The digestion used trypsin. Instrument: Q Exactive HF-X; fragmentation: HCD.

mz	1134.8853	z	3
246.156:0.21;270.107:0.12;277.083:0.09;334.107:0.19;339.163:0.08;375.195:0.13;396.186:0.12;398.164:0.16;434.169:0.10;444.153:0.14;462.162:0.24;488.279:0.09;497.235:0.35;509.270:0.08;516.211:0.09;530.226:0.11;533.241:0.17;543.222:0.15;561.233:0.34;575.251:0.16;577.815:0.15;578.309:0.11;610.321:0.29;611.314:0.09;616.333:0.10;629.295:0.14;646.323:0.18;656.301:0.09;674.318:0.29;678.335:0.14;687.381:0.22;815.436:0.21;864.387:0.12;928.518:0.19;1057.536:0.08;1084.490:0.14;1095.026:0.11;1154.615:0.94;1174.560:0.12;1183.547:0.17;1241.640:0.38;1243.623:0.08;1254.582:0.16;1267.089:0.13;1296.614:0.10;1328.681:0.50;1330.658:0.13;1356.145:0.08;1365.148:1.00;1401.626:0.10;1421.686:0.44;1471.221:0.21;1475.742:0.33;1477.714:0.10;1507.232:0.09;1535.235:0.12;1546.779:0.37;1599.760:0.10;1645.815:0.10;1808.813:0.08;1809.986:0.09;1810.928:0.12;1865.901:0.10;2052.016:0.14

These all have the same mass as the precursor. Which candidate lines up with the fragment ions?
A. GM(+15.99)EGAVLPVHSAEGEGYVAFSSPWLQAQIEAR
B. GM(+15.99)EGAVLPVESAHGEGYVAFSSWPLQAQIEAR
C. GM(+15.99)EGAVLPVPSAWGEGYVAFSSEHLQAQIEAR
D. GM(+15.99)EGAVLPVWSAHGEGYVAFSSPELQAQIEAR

The answer is D. Match counts for b and y ions: 16 for A, 16 for B, 15 for C and 23 for D.

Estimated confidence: high, 99%
Assigned peaks: 1365.148 = y25++; 1154.615 = y10; 1328.681 = y12; 1421.686 = y26++; 1241.640 = y11; 1546.779 = y14; 497.235 = b6-CH4SO; 561.233 = b6; 1475.742 = y13; 674.318 = b7; 610.321 = b7-CH4SO; 462.162 = b5; 687.381 = y6; 246.156 = y2; 815.436 = y7; 1471.221 = y27++; 334.107 = b3; 928.518 = y8; 646.323 = a7; 398.164 = b5-CH4SO; 577.815 = y10++; 543.222 = b6-H2O; 678.335 = int. PVWSAH; 444.153 = b5-H2O; 2052.016 = y19; 1267.089 = y23++; 375.195 = y3; 270.107 = b3-CH4SO; 1095.026 = y20++; 616.333 = y5; 434.169 = a5; 277.083 = int. M(+15.99)E; 656.301 = b7-H2O; 488.279 = y4; 1356.145 = y25-H2O++